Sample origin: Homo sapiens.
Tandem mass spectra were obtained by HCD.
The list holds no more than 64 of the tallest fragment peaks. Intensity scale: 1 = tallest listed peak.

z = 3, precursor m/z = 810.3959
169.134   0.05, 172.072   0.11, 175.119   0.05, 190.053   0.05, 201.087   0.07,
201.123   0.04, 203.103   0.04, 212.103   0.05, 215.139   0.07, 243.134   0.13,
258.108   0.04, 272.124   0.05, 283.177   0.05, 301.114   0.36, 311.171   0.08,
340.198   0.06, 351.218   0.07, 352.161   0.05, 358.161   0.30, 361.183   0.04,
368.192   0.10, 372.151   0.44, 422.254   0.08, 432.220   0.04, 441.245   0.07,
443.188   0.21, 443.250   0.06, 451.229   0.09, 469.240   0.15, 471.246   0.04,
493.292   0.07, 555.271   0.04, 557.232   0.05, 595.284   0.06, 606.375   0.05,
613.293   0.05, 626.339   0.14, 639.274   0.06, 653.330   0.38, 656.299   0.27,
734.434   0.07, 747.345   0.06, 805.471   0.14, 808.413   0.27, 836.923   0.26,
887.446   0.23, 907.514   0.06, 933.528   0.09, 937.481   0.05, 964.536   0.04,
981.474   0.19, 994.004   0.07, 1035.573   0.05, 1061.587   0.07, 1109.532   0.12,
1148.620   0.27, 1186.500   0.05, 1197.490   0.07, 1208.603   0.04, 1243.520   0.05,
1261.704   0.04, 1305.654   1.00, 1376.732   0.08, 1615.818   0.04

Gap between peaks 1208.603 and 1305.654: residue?
The gap comes to 97.051. The residue that fits is proline (P), residue mass 97.053.

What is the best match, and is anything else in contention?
{"[Carbamyl]-GAEAANVTGPGGVPVQGSKYAADRN": "99%"}

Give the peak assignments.
172.072 → b2
201.087 → AE internal
201.123 → VT internal
212.103 → GPG internal
258.108 → AAD internal
272.124 → AEA internal
301.114 → b3
311.171 → PGGV internal
372.151 → b4
443.188 → b5
469.240 → PVQGS internal
555.271 → y10++
557.232 → b6
639.274 → b7-NH3
653.330 → y12++
656.299 → b7
808.413 → y16++
836.923 → y17++
887.446 → y18++
981.474 → y9
994.004 → y20++
1109.532 → y10
1208.603 → y11
1305.654 → y12
1615.818 → y16